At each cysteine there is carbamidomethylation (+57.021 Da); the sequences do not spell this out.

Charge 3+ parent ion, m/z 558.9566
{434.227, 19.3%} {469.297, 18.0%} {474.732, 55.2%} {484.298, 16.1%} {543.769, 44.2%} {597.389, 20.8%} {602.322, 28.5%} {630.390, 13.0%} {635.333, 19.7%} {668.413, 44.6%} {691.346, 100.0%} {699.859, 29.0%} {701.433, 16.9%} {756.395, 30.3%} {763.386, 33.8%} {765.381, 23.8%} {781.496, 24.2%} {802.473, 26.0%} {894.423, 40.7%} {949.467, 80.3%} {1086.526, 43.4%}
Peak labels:
434.227: y4+
763.386: y7+ +ETV
949.467: y8+ +W
1086.526: y9+ +H
543.769: y9++
699.859: y12++ +QAL
756.395: y13++ +L
691.346: b12-H2O++
Best hit: YLQALHWETVASEK
Confidence: highly likely
Mods: none
Mass error: +4.0 ppm
Explained intensity: 52%
Protein: Probable methyltransferase PMT8 (At1g04430, Q940J9)
Protein positions: 573-586
Species: Arabidopsis thaliana
Measured neutral mass: 1673.848 Da
Looks chimeric with: KLSDSAYEIALSHIK [z=3] - y6+ 668.413, b7+ 765.381, y7+ 781.496, b8+ 894.423

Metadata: Taxon: Arabidopsis thaliana. Conditions of this sample: strain: Col-0; time: 2.5 weeks growth; medium: soil, 16 hour photoperiod. Protease for the digest: trypsin. Spectra from Q Exactive.